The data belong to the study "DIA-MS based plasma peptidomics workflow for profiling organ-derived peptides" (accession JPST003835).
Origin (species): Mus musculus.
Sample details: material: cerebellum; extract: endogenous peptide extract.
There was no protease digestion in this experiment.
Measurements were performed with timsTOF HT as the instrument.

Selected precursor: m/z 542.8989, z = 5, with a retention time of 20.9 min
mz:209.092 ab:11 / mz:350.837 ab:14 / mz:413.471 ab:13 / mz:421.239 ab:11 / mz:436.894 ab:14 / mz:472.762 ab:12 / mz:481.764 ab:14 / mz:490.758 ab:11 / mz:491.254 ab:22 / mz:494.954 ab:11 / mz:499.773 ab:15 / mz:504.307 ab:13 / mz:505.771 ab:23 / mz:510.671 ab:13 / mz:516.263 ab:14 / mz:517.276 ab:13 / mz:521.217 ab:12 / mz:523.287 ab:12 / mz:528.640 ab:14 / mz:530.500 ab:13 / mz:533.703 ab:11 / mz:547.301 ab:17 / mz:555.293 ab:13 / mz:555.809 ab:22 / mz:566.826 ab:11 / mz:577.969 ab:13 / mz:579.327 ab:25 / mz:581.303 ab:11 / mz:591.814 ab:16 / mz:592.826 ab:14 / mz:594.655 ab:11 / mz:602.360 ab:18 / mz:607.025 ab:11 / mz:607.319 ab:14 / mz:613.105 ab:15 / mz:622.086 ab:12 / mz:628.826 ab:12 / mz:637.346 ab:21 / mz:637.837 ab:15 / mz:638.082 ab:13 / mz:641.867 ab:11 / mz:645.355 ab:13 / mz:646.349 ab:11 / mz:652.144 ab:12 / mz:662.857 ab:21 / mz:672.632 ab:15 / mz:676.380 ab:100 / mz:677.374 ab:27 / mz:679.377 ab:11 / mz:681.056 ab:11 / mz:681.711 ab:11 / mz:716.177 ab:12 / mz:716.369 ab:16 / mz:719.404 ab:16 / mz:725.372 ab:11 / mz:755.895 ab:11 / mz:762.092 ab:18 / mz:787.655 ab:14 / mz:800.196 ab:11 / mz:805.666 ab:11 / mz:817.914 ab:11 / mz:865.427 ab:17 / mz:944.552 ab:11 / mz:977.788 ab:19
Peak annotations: {"y4": 579.327, "y5 +P": 676.380, "y9++": 555.293, "y11++ +KS": 662.857, "y12++ +I": 719.404, "b9++": 555.809, "b10++ +Y": 637.346, "b8-NH3++": 490.758, "b9-NH3++": 547.301}
Ranking:
#1 KNWQNVRALYIKSTM(ox)GKPQRLY (confidence 0.90)
Elemental formula: C122H196N36O32S
Calculated mass: 2709.4537 Da
Mass error: +1.6 ppm
Matched intensity: 25%
Bonds covered: 6 of 21
Protein: Large ribosomal subunit protein uL1 (Rpl10a, P53026)
Location: 196-217
Precursor neutral mass: 2709.458 Da
Residues whose order the peaks leave open: K1-L9, K12-S13, T14-K17, Q19-Y22